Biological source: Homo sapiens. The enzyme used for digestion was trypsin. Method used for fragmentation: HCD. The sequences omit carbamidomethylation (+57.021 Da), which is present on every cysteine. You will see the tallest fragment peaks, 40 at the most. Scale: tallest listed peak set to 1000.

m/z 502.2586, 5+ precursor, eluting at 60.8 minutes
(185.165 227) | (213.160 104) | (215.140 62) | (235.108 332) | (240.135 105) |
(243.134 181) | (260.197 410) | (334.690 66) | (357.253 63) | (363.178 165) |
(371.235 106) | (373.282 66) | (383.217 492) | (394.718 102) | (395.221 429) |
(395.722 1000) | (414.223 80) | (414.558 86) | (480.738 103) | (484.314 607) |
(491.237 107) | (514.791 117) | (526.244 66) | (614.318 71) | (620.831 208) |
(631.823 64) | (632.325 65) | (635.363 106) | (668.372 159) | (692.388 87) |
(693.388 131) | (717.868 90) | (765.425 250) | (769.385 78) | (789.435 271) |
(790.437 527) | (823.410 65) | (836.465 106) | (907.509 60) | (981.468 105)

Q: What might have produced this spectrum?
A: PQHYPSIHITAYENDERVPLK
Certainty: 99%

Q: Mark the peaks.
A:
| m/z | ion |
|---|---|
| 260.197 | y2 |
| 357.253 | y3 |
| 363.178 | b3 |
| 371.235 | y6²⁺ |
| 480.738 | b8²⁺ |
| 526.244 | b4 |
| 614.318 | b11-H2O²⁺ |
| 631.823 | y10²⁺ |
| 632.325 | y10²⁺ iso1 |
| 717.868 | y12²⁺ |
| 823.410 | b7 |

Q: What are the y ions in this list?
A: y2, y3, y6, y10 and y12.

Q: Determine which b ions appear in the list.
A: b3, b4, b7 and b8.